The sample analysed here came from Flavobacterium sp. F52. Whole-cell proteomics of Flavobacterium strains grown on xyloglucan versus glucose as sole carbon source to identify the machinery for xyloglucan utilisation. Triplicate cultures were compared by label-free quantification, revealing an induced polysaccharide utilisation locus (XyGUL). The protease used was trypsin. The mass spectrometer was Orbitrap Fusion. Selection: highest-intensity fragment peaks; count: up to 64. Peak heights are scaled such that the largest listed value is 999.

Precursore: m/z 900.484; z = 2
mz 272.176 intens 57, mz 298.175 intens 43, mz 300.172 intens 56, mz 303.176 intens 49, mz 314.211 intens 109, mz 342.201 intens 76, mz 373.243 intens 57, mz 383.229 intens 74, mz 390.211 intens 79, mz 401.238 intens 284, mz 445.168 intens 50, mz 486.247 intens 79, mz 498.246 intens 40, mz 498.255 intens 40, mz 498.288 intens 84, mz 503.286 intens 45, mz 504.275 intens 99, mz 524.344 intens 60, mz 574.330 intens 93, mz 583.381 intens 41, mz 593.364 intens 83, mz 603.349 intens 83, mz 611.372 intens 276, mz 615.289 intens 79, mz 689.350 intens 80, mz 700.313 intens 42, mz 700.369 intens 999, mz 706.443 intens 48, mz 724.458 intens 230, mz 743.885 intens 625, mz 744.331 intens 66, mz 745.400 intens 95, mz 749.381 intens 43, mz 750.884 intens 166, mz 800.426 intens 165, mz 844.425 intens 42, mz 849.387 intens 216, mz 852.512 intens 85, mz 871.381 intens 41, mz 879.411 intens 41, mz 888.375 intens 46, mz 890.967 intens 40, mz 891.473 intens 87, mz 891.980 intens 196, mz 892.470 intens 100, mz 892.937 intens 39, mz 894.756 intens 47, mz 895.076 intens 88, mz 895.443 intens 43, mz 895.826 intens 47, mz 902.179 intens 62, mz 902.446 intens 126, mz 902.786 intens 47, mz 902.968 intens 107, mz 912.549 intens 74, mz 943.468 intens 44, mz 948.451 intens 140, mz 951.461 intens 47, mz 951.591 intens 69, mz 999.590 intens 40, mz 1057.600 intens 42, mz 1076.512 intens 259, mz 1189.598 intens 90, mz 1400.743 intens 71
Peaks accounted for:
- 303.176: y3 +GAR
- 390.211: y4 +S
- 503.286: y5 +I
- 574.330: y6 +A
- 689.350: y7 +D
- 849.387: y8 +C[Carbamidomethyl]
- 948.451: y9 +V
- 1076.512: y10 +Q
- 1189.598: y11 +I
- 700.369: y13^2 +PI
- 743.885: y14^2 +S
- 800.426: y15^2 +L
- 314.211: b3 +SLL
- 401.238: b4 +S
- 498.288: b5 +P
- 611.372: b6 +I
- 724.458: b7 +I
- 852.512: b8 +Q
- 951.591: b9 +V
- 383.229: b4-18
- 593.364: b6-18
- 706.443: b7-18
- 373.243: a4
- 583.381: a6
- 891.473: precursor-18^2
- 891.980: precursor-17^2
- 298.175: internal LSP
First choice: SLLSPIIQVC[Carbamidomethyl]DAISGAR
Match probability: 0.99
Theoretical neutral mass: 1798.9611 Da
Matched intensity: 66%
Protein: Ribonuclease Y (rny, A0A444VW74)
Observed mass: 1798.953 Da
Residues the ladder does not order: S1-L2, G15-R17